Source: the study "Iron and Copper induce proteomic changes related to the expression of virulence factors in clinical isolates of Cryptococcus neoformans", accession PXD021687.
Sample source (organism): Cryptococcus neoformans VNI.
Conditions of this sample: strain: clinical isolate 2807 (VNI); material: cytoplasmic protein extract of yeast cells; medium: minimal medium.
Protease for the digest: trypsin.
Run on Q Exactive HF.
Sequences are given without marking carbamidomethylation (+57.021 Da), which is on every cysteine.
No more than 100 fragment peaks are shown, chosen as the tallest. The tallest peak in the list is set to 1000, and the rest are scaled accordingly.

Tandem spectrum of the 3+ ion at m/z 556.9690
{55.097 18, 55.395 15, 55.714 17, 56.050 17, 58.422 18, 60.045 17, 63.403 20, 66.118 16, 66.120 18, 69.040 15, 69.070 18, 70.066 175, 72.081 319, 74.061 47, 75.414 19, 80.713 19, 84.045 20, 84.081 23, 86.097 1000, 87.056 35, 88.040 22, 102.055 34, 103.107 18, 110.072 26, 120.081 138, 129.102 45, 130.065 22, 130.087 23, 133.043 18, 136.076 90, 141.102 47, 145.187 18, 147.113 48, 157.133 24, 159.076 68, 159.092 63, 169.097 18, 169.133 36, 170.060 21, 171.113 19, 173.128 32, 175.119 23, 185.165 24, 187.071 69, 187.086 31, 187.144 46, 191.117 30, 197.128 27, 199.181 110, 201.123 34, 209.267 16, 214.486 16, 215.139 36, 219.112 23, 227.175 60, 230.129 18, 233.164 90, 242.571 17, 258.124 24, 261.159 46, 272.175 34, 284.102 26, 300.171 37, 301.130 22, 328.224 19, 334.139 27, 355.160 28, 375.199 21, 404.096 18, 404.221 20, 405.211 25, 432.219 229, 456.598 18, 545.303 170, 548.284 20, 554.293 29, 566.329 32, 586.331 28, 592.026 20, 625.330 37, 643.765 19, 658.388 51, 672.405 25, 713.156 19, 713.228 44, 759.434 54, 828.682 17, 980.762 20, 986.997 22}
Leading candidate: DAPALSNAAVTLIGAER [almost certain, 99%]
Modifications: none; Molecular formula: C71H121N21O25; Calculated monoisotopic mass: 1667.8842 Da; Precursor error: +0.6 ppm; Share of listed intensity explained: 63%; Cleavages seen: 8 of 16; Taxon: Cryptococcus neoformans; Measured neutral mass: 1667.885 Da
Interpreted peaks: 60.045 -> Imm-S | 70.066 -> Imm-P | 72.081 -> Imm-V | 74.061 -> Imm-T | 84.045 -> Imm-E-H2O | 86.097 -> Imm-L/I | 87.056 -> Imm-N | 88.040 -> a1 | 102.055 -> Imm-E | 141.102 -> internal-AP-CO | 159.076 -> a2 | 169.097 -> internal-AP | 171.113 -> internal-AV | 173.128 -> internal-LS-CO | 175.119 -> y1 | 187.071 -> b2 | 187.144 -> internal-TL-CO | 197.128 -> internal-TL-H2O | 199.181 -> internal-LI-CO | 201.123 -> internal-LS | 215.139 -> internal-TL | 227.175 -> internal-LI | 328.224 -> internal-TLI | 355.160 -> b4 | 375.199 -> y3 | 432.219 -> y4 | 545.303 -> y5 | 554.293 -> internal-PALSNA | 658.388 -> y6 | 759.434 -> y7